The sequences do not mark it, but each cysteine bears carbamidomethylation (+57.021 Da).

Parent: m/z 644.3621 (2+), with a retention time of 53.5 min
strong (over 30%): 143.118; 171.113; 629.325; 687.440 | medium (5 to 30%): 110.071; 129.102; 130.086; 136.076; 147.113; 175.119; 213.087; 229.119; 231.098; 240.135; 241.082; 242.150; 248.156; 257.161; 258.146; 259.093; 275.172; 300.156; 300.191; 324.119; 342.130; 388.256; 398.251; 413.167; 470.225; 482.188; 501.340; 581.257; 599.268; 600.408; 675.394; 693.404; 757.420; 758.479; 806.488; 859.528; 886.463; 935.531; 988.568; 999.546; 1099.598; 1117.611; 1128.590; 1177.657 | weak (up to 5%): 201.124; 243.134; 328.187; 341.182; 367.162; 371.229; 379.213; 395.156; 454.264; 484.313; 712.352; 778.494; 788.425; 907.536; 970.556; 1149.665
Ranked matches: {"AVEETASVILQK": "secure"}
Modified residues: none
Calculated monoisotopic mass: 1286.7082 Da
Precursor error: +1.1 ppm
Bonds covered: 10 of 11
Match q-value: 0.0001
Source protein: Putative pyruvate, phosphate dikinase regulatory protein (ppsR, A0A857DEQ8)
Protein positions: 254-265
Species: Dehalobacter restrictus
Order taken from the database: A1-V2
Fragment matches: 129.10 (y1-H2O), 130.09 (y1-NH3), 143.12 (a2), 147.11 (y1), 171.11 (b2), 201.12 (int(VE-CO)), 213.09 (int(ET-H2O)), 229.12 (int(VE)), 231.10 (int(ET)), 241.08 (int(EE-H2O)), 242.15 (int(LQ)), 257.16 (y2-H2O), 258.15 (y2-NH3), 259.09 (int(EE)), 275.17 (y2), 300.16 (b3), 300.19 (int(SVI)), 371.23 (y3-NH3), 388.26 (y3), 484.31 (y4-NH3), 501.34 (y4), 600.41 (y5), 687.44 (y6), 758.48 (y7), 859.53 (y8), 970.56 (y9-H2O), 988.57 (y9), 1099.60 (y10-H2O), 1117.61 (y10)
Apparently also in the isolation window: RQLPPTIELEKPERLD (3+), giving 398.25 (b3), 629.33 (y5), 693.40 (b6), 757.42 (y6), 806.49 (b7), 886.46 (y7), 935.53 (b8), 999.55 (y8), 1128.59 (y9), 1177.66 (b10)

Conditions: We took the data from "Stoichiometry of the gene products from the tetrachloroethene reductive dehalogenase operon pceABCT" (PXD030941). The biological source of the sample is Dehalobacter restrictus. Peptides were generated by digestion with trypsin. Mass spectrometer: Orbitrap Exploris 480. Fragmentation method: HCD.